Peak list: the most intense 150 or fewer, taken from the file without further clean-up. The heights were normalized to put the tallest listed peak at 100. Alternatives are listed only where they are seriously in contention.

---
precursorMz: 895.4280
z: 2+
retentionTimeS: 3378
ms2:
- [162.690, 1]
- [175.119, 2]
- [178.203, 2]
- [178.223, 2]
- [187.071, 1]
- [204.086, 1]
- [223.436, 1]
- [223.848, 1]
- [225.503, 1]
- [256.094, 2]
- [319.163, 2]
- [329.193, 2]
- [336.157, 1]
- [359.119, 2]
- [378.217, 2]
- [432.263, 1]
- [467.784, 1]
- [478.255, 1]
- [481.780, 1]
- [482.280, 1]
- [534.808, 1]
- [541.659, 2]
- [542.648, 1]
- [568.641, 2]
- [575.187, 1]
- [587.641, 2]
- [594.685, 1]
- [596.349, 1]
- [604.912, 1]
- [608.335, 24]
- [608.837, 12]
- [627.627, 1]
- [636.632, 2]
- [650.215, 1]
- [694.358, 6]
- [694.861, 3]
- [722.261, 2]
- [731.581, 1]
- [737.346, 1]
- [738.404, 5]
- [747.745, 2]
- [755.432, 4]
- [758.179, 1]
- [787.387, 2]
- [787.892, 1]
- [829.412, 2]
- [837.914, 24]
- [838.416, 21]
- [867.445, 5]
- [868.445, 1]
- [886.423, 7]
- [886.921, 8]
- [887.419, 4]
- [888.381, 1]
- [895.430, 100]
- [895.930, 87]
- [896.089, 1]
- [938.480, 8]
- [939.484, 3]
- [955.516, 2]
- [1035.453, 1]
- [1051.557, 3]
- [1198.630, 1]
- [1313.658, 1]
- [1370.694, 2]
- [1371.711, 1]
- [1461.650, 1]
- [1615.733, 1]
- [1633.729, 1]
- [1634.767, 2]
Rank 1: DTGEGDFLAEGGGVRGPR (confidence 0.99)
Modifications: none
Molecular formula: C74H116N24O28
Theoretical neutral mass: 1788.8391 Da
Error: +1.3 ppm
Intensity explained: 89%
Bonds covered: 9 of 17
Protein match: Fibrinogen alpha chain (FGA, F6UZ60)
Taxon: Macaca mulatta
Measured neutral mass: 1788.841 Da
Specificity: one end was not made by the enzyme
Order taken from the database: G3-E4, G5-D6, A9-E10, G11-R15, G16-P17
What each peak is: 175.119 [y1]; 329.193 [y3]; 755.432 [y8]; 955.516 [y10]; 478.255 [y10^2]; 534.808 [y11^2]; 608.335 [y12^2]; 694.358 [y14^2]; 787.387 [y16^2]; 837.914 [y17^2]; 575.187 [b6]; 722.261 [b7]; 1461.650 [b15]; 1615.733 [b17]; 738.404 [y8-NH3]; 867.445 [y9-NH3]; 938.480 [y10-NH3]; 1051.557 [y11-NH3]; 1198.630 [y12-NH3]; 1313.658 [y13-NH3]; 1370.694 [y14-NH3]; 829.412 [y17-NH3^2]; 256.094 [b3-H2O]; 888.381 [b9-H2O]; 886.423 [p-H2O^2]; 886.921 [p-NH3^2]; 895.430 [p^2]; 187.071 [internal GE]; 359.119 [internal GEGD]; 608.837 [y12^2 iso1]; 694.861 [y14^2 iso1]; 787.892 [y16^2 iso1]; 838.416 [y17^2 iso1]; 868.445 [y9-NH3 iso1]; 887.419 [p-NH3^2 iso1]; 895.930 [p^2 iso1]; 939.484 [y10-NH3 iso1]

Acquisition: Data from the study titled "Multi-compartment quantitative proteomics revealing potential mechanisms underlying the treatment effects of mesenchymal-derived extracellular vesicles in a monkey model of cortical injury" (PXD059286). The origin of the sample is Macaca mulatta. Conditions of this sample: material: depleted plasma; health: cortical injury of primary motor cortex; time: 14 days after injury (before second infusion). Protein cleavage by trypsin. Instrument: Orbitrap Fusion Lumos; fragmentation: HCD.